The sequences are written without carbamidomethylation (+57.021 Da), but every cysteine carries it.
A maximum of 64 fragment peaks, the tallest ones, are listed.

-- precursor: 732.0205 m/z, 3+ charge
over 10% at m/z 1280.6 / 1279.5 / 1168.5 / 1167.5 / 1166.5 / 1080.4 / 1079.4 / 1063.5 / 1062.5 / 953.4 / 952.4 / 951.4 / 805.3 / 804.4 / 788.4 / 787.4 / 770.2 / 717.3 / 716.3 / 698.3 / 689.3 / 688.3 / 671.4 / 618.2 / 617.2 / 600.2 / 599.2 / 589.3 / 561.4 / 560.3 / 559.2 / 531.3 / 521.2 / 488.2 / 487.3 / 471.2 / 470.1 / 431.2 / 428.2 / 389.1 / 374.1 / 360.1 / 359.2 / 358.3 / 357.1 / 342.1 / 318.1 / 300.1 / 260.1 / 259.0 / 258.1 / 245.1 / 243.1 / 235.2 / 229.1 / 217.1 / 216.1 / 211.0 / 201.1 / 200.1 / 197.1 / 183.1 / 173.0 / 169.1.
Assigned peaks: 318.1 = y2 +YK[+8.0142], 431.2 = y3 +L, 216.1 = y3(2+), 560.3 = y4 +E, 689.3 = y5 +E, 804.4 = y6 +D, 951.4 = y7 +F, 1079.4 = y8 +Q, 1166.5 = y9 +S, 1279.5 = y10 +L, 229.1 = b2 +EV, 360.1 = b3 +M, 488.2 = b4 +Q, 617.2 = b5 +E, 716.3 = b6 +V, 787.4 = b7 +A, 300.1 = y2-H2O, 671.4 = y5-H2O, 211.0 = b2-H2O, 342.1 = b3-H2O, 470.1 = b4-H2O, 599.2 = b5-H2O, 698.3 = b6-H2O, 770.2 = b7-NH3, 201.1 = a2, 589.3 = a5, 688.3 = a6, 561.4 = y4 13C, 618.2 = b5 13C, 717.3 = b6 13C, 805.3 = y6 13C, 952.4 = y7 13C, 1080.4 = y8 13C, 1167.5 = y9 13C
Proposed peptide: EVMQEVAQLSQFDEELYK[+8.0142]
Confidence: near certain
Mods: a heavy SILAC label on K18
Formula: C90[13C]6H148N20[15N]2O34S
Monoisotopic mass: 2193.0391 Da
Precursor mass error: +0.3 ppm
Matched intensity: 61%
Cleavages seen: 15 of 17
Protein: Serine--tRNA ligase, cytoplasmic (SARS1, P49591)
Taxon: Homo sapiens
Precursor neutral mass: 2193.040 Da
Residues the ladder does not order: E1-V2, Y17-K18

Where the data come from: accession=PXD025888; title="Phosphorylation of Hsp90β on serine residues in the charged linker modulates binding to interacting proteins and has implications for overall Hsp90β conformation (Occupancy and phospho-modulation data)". The sample comes from Homo sapiens. Spectra were acquired on Orbitrap Fusion. Low-resolution MS/MS; allow 0.5 m/z on fragment masses.